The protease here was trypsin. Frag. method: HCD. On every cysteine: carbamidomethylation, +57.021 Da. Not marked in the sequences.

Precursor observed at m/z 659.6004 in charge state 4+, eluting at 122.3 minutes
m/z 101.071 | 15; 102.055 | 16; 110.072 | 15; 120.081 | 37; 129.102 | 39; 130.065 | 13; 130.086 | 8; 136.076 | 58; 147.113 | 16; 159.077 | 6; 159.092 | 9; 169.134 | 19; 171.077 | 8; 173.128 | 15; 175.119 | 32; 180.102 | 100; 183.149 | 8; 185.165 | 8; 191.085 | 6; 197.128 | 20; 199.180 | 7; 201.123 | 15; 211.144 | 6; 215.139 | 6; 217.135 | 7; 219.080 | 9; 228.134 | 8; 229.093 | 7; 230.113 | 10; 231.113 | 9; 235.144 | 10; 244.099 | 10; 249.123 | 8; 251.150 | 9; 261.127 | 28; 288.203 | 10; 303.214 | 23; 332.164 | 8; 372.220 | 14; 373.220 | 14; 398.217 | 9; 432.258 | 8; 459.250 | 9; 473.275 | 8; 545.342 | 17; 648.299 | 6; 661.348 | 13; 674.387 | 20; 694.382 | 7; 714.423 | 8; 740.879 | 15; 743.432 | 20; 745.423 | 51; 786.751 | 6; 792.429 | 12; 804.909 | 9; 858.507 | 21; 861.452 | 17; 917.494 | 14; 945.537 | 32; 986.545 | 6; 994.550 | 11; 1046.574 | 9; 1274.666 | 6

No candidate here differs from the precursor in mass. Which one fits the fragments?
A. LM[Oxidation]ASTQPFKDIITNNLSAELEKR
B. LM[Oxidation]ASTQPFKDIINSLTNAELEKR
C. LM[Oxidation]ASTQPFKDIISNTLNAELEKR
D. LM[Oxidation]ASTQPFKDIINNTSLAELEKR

D, which is LM[Oxidation]ASTQPFKDIINNTSLAELEKR. The b and y ions that match come to 16 for A, 14 for B, 14 for C and 18 for D.

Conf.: 99%
Explained peaks:
* 745.423 = y6
* 120.081 = immonium F
* 945.537 = y8
* 175.119 = y1
* 261.127 = b2
* 303.214 = y2
* 858.507 = y7
* 197.128 = b2-CH4SO
* 674.387 = y5
* 545.342 = y4
* 102.055 = immonium E
* 101.071 = immonium Q
* 373.220 = y6++
* 792.429 = y21+++
* 994.550 = y17++
* 1046.574 = y9
* 714.423 = int PFKDII
* 332.164 = b3
* 432.258 = y3
* 473.275 = y8++
* 694.382 = y12++
* 1274.666 = y11
* 648.299 = b6